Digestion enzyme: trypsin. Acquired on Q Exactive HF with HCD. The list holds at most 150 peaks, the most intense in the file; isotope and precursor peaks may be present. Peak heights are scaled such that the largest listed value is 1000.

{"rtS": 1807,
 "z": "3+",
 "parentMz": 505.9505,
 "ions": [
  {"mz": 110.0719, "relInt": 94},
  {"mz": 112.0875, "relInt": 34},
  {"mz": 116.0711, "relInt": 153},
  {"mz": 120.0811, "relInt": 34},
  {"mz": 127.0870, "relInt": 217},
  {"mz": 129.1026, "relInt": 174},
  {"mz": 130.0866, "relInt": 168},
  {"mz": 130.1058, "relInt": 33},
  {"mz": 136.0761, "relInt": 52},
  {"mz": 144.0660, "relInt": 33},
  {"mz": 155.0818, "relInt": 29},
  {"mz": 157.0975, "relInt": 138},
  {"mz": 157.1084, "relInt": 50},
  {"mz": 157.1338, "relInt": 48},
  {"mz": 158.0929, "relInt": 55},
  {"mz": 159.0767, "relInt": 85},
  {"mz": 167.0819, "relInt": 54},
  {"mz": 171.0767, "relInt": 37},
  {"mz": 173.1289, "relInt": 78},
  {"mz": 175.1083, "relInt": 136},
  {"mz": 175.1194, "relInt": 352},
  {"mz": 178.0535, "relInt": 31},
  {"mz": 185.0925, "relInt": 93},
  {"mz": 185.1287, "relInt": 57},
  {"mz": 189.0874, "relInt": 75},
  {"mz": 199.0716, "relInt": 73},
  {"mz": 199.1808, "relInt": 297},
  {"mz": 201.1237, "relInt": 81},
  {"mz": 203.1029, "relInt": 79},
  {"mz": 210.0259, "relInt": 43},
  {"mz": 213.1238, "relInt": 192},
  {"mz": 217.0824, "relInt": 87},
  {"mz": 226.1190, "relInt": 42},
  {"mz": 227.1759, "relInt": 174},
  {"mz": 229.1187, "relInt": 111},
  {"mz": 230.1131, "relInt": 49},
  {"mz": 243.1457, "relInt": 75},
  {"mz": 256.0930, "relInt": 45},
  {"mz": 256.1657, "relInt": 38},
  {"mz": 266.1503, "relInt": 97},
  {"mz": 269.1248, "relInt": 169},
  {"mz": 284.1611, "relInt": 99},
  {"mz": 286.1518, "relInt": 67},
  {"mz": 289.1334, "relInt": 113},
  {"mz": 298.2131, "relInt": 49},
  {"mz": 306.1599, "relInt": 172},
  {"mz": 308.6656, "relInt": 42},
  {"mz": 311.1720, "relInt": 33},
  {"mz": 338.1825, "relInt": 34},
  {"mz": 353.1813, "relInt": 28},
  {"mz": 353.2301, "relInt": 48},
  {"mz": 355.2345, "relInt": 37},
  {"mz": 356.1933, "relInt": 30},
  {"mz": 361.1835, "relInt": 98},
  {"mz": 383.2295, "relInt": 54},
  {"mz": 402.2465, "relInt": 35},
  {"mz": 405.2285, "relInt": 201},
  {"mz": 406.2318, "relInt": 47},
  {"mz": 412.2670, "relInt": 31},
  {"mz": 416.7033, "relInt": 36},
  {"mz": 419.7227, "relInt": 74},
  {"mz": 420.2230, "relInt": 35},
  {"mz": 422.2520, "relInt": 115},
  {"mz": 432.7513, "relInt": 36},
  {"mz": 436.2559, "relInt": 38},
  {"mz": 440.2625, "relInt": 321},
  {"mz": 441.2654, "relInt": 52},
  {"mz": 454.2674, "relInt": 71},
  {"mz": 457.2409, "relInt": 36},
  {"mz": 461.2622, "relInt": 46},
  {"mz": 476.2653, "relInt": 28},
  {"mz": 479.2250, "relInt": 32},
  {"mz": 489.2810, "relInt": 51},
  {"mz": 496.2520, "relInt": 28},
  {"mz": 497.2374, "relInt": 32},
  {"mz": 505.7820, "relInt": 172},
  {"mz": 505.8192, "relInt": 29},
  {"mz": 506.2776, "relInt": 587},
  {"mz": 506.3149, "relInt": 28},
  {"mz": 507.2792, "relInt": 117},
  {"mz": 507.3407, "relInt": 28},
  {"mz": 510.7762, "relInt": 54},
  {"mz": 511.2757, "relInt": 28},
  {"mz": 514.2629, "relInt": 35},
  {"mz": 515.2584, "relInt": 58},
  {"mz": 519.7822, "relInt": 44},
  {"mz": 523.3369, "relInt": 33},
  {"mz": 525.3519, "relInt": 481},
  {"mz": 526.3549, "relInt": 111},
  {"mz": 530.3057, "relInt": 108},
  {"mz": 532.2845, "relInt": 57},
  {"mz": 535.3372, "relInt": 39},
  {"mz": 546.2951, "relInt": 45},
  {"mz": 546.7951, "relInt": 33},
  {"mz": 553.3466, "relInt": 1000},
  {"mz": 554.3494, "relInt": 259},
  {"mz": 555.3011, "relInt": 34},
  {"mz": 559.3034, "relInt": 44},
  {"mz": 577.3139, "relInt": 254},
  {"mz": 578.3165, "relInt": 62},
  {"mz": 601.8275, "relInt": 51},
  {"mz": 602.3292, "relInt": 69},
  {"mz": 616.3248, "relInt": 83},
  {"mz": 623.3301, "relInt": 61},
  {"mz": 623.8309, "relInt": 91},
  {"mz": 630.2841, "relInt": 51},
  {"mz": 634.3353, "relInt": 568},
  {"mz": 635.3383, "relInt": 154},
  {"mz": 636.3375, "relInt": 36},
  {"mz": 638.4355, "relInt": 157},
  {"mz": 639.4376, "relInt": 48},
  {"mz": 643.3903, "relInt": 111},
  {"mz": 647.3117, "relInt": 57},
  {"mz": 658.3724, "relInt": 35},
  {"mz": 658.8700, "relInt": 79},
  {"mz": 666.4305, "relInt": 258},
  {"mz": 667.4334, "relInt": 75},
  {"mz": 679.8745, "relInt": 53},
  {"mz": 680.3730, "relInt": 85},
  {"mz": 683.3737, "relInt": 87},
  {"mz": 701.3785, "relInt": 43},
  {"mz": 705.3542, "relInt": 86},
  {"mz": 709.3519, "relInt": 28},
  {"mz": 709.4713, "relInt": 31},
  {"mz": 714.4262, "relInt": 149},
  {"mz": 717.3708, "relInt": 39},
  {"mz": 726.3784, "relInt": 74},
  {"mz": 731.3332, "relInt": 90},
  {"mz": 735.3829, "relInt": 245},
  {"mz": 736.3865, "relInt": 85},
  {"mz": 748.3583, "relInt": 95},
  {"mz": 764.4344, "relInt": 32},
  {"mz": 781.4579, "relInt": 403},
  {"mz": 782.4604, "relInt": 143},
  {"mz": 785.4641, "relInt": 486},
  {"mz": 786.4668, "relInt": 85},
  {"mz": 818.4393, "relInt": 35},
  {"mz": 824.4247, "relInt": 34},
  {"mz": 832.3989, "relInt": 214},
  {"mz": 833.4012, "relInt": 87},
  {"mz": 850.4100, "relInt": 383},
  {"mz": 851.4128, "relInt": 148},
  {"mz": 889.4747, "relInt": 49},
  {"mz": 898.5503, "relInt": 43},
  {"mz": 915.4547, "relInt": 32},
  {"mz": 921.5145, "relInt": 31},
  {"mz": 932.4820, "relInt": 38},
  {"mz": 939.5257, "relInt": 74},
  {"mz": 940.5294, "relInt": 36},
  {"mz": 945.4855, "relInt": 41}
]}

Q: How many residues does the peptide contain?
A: 14 residues long.

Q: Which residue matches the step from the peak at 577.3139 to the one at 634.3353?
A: Peak-to-peak difference 57.0214; matches glycine (G), residue mass 57.0215.

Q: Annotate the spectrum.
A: 112.09 -> Imm-R-NH3, 157.11 -> y1-H2O, 158.09 -> y1-NH3, 159.08 -> internal-TG, 173.13 -> internal-SI-CO, 175.12 -> y1, 189.09 -> internal-DT-CO, 199.07 -> internal-DT-H2O, 199.18 -> internal-II-CO, 201.12 -> internal-SI, 217.08 -> internal-DT, 227.18 -> internal-II, 229.12 -> internal-ID, 230.11 -> internal-TGA, 266.15 -> internal-PVS-H2O, 284.16 -> internal-PVS, 289.13 -> y2-NH3, 306.16 -> y2, 308.67 -> y6-H2O²⁺, 353.23 -> b3, 405.23 -> y3, 406.23 -> y3 iso1, 412.27 -> a4, 416.70 -> y8-H2O²⁺, 422.25 -> b4-H2O, 432.75 -> b8-H2O²⁺, 440.26 -> b4, 441.27 -> b4 iso1, 461.26 -> b9-H2O²⁺, 525.35 -> a5, 526.35 -> a5 iso1, 535.34 -> b5-H2O, 553.35 -> b5, 554.35 -> b5 iso1, 559.30 -> y5-H2O, 577.31 -> y5, 578.32 -> y5 iso1, 616.32 -> y6-H2O, 623.33 -> y12-NH3²⁺, 623.83 -> y12-NH3²⁺ iso1, 634.34 -> y6, 635.34 -> y6 iso1, 636.34 -> y6 iso2, 638.44 -> a6, 639.44 -> a6 iso1, 666.43 -> b6, 667.43 -> b6 iso1, 680.37 -> y13²⁺, 717.37 -> y7-H2O, 735.38 -> y7, 736.39 -> y7 iso1, 764.43 -> b7-NH3, 781.46 -> b7, 782.46 -> b7 iso1, 832.40 -> y8-H2O, 833.40 -> y8-H2O iso1, 850.41 -> y8, 851.41 -> y8 iso1, 921.51 -> b9-H2O, 939.53 -> b9, 940.53 -> b9 iso1, 945.49 -> y9-H2O

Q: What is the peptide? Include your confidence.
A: RPVSIIDTGATVMR
Probability correct: 99%

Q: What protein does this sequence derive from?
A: Type I phosphodiesterase/nucleotide pyrophosphatase (NITINOP_0135, A0A0S4KL76), residues 291 to 304.

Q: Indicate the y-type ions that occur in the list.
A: y1, y2, y3, y5, y6, y7, y8 and y13.

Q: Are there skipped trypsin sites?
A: The peptide contains none.